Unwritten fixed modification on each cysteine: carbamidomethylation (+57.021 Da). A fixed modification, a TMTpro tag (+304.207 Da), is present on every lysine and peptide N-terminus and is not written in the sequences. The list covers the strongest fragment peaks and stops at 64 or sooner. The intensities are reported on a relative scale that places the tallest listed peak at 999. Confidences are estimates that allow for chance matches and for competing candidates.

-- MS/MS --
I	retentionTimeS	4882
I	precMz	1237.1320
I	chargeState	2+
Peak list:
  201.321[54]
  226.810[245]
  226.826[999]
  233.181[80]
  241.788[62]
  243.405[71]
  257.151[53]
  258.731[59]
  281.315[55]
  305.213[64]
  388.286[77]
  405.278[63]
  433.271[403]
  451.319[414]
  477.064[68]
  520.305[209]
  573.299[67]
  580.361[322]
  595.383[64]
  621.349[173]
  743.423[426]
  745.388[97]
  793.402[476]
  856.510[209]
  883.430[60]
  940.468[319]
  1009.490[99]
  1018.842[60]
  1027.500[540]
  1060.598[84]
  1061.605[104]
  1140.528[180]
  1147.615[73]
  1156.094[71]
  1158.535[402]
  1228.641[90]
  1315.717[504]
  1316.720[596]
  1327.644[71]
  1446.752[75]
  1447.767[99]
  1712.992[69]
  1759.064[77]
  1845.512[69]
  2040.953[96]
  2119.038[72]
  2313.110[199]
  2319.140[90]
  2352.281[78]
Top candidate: QSTGDFSMPASGFLYEK
Posterior probability: 99%
Modifications: only the fixed ones; Molecular formula: C99[13C]14H171N21[15N]4O34S; Share of listed intensity explained: 66%; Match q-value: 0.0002; From protein: Putative inactivated Zn-dependent peptidase, PMBA ortholog (pmbA, Q6MPA0); Taxon: Bdellovibrio bacteriovorus
Labelled peaks: 1316.720: y9 iso1, 1027.500: b7, 1315.717: y9, 793.402: b5, 743.423: y3, 451.319: y1, 433.271: b1, 1158.535: b8, 580.361: y2, 940.468: b6, 520.305: b2, 856.510: y4, 1140.528: b8-18, 621.349: b3, 1061.605: y6 iso1, 1447.767: y10 iso1, 1009.490: b7-18, 1060.598: y6, 1446.752: y10, 1147.615: y7, 573.299: PASGFL internal, 305.213: tag ion, 405.278: a1

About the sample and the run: Taxonomy: Bdellovibrio bacteriovorus HD100. Conditions of this sample: strain: HD100 and K-12 MG1655; material: cell pellet; genotype: wild type; medium: Ca/HEPES buffer. The digesting enzyme was trypsin. Acquired on Orbitrap Fusion Lumos.